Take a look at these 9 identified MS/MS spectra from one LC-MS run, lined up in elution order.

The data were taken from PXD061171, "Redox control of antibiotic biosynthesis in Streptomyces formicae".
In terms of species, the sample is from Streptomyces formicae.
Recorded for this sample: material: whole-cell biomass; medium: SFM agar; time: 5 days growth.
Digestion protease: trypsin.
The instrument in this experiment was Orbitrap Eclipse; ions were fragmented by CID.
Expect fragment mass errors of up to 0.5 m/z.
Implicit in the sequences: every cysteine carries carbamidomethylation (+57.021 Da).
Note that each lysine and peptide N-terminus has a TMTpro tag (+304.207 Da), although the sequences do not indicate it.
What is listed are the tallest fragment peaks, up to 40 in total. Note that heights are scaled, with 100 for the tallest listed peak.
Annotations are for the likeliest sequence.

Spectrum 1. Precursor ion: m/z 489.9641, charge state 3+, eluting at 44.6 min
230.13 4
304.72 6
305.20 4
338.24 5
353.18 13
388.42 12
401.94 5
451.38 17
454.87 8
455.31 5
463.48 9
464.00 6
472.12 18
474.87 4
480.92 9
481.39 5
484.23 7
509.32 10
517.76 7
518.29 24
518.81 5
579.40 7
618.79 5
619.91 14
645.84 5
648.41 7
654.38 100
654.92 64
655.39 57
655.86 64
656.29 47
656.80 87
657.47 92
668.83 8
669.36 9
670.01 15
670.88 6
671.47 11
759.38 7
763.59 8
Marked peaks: y1 451.38, y2 579.40, y4 763.59, y6^2 518.29, b3^2 353.18, prec-H2O^3 484.23
Interpretation: ERDALQK (0.90)
Modifications: only the fixed ones | Chemical formula: C51[13C]14H112N14[15N]4O19 | Error: +0.2 ppm | Matched intensity: 10% | Bond coverage: 4 of 6

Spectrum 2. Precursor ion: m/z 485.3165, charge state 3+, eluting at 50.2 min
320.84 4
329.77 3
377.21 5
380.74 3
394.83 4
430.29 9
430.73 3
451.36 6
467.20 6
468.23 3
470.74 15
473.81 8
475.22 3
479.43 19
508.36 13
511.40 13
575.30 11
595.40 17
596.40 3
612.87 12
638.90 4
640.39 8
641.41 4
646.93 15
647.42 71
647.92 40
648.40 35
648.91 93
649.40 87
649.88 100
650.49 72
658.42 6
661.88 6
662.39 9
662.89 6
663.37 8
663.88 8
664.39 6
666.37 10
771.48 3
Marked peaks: y1 451.36, y2 508.36, y3 595.40, y4 666.37, b4^2 394.83, b5^2 430.29, b6^2 473.81, b3-NH3 658.42, a3 647.42, prec-H2O^3 479.43, y3 M+1 596.40
Interpretation: RITIASGK (0.99)
Modifications: only the fixed ones | Chemical formula: C52[13C]14H118N14[15N]4O17 | Error: +0.2 ppm | Matched intensity: 22% | Bond coverage: 4 of 7

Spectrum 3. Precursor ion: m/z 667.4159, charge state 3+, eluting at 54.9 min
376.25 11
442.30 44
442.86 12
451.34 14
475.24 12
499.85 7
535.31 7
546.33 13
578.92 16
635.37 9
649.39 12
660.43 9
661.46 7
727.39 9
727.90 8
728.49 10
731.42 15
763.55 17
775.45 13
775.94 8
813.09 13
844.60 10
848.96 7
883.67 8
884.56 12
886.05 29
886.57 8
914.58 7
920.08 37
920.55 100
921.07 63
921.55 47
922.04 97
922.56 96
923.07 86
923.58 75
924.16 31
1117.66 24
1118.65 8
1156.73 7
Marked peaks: y1 451.34, y2 883.67, y2^2 442.30, y3^2 499.85, y4^2 535.31, y5 1156.73, y5^2 578.92, y6^2 635.37, y8^2 727.90, y9^2 763.55, y10^2 813.09, b1 376.25, b2 475.24, b3 546.33, b5 731.42, b6 844.60, b9 1117.66, b10^2 775.45, b7-NH3 914.58, b9 M+1 1118.65
Interpretation: AVAGQISADKK (0.99)
Modifications: only the fixed ones | Chemical formula: C70[13C]21H157N17[15N]6O25 | Error: +0.6 ppm | Matched intensity: 26% | Bond coverage: 9 of 10

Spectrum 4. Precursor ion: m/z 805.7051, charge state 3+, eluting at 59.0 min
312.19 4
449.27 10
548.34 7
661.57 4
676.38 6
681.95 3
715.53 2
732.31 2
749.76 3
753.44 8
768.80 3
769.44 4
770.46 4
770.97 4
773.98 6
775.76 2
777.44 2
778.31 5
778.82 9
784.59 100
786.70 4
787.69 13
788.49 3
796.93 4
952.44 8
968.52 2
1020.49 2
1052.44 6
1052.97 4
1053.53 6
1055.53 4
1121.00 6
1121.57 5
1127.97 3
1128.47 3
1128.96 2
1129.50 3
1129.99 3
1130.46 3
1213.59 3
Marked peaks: y2 312.19, y3 449.27, y4 548.34, y7 968.52, y8 1055.53, y10^2 681.95, y11^2 732.31, b3 676.38, b5 952.44, b7 1213.59, b14^2 1052.44, b15^2 1121.00, a4 777.44
Interpretation: QQDEFTCM(+15.99)SCFLVHHR (0.99)
Modifications: oxidation on M8 | Chemical formula: C96[13C]7H156N28[15N]2O31S3 | Error: +1.8 ppm | Matched intensity: 23% | Bond coverage: 10 of 15

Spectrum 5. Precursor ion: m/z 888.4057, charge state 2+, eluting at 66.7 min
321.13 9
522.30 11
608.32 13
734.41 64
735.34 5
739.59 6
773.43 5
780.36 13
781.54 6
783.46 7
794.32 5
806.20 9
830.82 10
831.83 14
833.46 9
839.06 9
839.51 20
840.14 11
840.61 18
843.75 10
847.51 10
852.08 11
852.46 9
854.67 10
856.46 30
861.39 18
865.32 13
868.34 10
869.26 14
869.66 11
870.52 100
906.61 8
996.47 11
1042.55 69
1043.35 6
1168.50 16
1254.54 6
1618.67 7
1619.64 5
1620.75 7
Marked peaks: y4 522.30, y6 734.41, y8 996.47, y10 1168.50, b3 608.32, b5 780.36, b7 1042.55, b9 1254.54, y6 M+1 735.34, b5 M+1 781.54, b7 M+1 1043.35
Interpretation: TSDGDFDPDEFAR (0.90)
Modifications: only the fixed ones | Chemical formula: C70[13C]7H111N17[15N]2O29 | Error: -0.1 ppm | Matched intensity: 35% | Bond coverage: 4 of 12

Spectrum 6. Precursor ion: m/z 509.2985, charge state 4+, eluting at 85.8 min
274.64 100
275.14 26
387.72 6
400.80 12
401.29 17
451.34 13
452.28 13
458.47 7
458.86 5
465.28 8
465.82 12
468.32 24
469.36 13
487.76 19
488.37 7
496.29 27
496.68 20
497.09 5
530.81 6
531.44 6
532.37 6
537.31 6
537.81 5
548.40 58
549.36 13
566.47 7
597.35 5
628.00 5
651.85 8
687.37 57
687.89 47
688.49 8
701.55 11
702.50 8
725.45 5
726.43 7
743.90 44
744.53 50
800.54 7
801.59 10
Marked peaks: y1 451.34, y2 548.40, y2^2 274.64, y7^2 530.81, y8^2 566.47, y12^2 801.59, b3 532.37, b7^2 487.76, b8^2 537.31, b10^2 651.85, b11^2 687.37, b12^2 743.90, y2 M+1 549.36
Interpretation: GAVLEEAVNDALPK (0.90)
Modifications: only the fixed ones | Chemical formula: C78[13C]14H154N18[15N]4O28 | Error: -0.2 ppm | Matched intensity: 49% | Bond coverage: 9 of 13

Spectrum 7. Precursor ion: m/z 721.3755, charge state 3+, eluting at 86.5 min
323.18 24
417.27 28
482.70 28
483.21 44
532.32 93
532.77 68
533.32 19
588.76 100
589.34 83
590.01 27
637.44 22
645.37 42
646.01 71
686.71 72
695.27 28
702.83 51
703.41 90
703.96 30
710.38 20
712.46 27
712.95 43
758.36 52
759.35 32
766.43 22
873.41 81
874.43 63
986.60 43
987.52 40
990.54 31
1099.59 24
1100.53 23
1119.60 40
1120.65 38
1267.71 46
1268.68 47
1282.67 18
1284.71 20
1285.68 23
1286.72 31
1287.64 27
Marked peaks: y6 758.36, y7 873.41, y8 986.60, y9 1099.59, b4^2 417.27, b5^2 482.70, b6^2 532.32, b7^2 588.76, b8^2 645.37, b9^2 702.83, y6 M+1 759.35
Interpretation: HYEVMVILDPDLEER (0.90)
Modifications: only the fixed ones | Chemical formula: C90[13C]7H153N21[15N]2O30S | Error: -0.2 ppm | Matched intensity: 34% | Bond coverage: 6 of 14

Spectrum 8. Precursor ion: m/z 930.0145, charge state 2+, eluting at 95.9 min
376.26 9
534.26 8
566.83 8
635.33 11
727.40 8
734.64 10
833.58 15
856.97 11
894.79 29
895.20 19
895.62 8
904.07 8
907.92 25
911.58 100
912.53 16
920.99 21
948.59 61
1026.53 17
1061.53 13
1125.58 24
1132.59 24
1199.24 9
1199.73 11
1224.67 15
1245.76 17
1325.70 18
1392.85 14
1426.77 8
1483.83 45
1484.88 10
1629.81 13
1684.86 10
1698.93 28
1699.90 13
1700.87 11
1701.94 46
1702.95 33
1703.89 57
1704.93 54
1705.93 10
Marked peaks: y5 727.40, y7 911.58, y8 1026.53, y9 1125.58, y10 1224.67, y11 1325.70, y12 1426.77, y13 1483.83, b1 376.26, b3 534.26, b4 635.33, b5 734.64, b6 833.58, b7 948.59, b8 1061.53, b9 1132.59, b10 1245.76, b11 1392.85, b13 1684.86, prec-H2O^2 920.99, y7 M+1 912.53, y13 M+1 1484.88
Interpretation: AGTTVVDLALFYER (0.99)
Modifications: only the fixed ones | Chemical formula: C79[13C]7H136N18[15N]2O25 | Error: -0.9 ppm | Matched intensity: 55% | Bond coverage: 12 of 13

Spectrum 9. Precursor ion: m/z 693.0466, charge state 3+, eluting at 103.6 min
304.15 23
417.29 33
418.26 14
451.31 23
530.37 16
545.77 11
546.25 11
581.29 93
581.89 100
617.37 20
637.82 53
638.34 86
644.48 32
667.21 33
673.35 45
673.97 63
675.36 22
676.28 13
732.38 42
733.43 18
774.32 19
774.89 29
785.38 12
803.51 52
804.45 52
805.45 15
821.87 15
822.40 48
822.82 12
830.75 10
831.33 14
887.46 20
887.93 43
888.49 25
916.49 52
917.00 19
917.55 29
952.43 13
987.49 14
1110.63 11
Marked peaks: y2 304.15, y3 417.29, y4 530.37, y5 617.37, y6 732.38, y7 803.51, y8 916.49, y9 987.49, b3 675.36, b4 804.45, b7^2 545.77, b8^2 581.29, b9^2 638.34, b10^2 673.35, b12^2 774.89, b13^2 831.33, b14^2 887.93, b15^2 952.43, y7-H2O 785.38, b3 M+1 676.28, y6 M+1 733.43, b4 M+1 805.45
Interpretation: LAWETGQALADSLLER (0.99)
Modifications: only the fixed ones | Chemical formula: C86[13C]7H150N22[15N]2O29 | Error: +0.2 ppm | Matched intensity: 57% | Bond coverage: 11 of 15